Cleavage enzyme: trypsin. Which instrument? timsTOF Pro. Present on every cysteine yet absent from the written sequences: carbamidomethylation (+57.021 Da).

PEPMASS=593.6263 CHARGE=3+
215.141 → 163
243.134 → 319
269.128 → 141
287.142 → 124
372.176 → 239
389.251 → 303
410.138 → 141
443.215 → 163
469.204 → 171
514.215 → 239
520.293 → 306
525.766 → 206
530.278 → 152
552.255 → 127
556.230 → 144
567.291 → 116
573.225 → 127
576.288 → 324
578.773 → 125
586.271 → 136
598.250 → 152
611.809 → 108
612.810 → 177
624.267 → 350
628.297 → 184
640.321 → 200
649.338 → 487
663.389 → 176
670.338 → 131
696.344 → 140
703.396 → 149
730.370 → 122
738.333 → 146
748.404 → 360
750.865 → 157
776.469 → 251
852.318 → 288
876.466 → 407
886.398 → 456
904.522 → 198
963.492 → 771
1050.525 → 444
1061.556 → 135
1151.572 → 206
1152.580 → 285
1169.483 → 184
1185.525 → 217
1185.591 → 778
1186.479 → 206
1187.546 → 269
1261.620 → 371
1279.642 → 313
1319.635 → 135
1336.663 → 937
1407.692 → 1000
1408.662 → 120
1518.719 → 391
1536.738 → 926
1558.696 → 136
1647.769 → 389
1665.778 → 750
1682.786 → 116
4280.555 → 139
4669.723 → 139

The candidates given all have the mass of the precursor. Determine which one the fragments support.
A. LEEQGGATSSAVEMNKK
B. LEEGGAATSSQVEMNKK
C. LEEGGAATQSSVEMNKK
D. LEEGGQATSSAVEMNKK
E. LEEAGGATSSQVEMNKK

Which one? E, LEEAGGATSSQVEMNKK. How many b and y ions match? 12 for A, 17 for B, 15 for C, 9 for D and 21 for E.

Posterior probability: 0.99
Fragment ions: {"a2+": 215.141, "b2+": 243.134, "b3+": 372.176, "y3+": 389.251, "b4+": 443.215, "y4+": 520.293, "y9++": 525.766, "y10-H2O++": 567.291, "y10++": 576.288, "y11++": 611.809, "b7+": 628.297, "y12++": 640.321, "y5+": 649.338, "y6+": 748.404, "y7+": 876.466, "y8+": 963.492, "y9+": 1050.525, "y10+": 1151.572, "y10+ isotope": 1152.580, "y12-H2O+": 1261.620, "y12+": 1279.642, "y13-NH3+": 1319.635, "y13+": 1336.663, "y14+": 1407.692, "y15-H2O+": 1518.719, "y15+": 1536.738, "y16-H2O+": 1647.769, "y16+": 1665.778}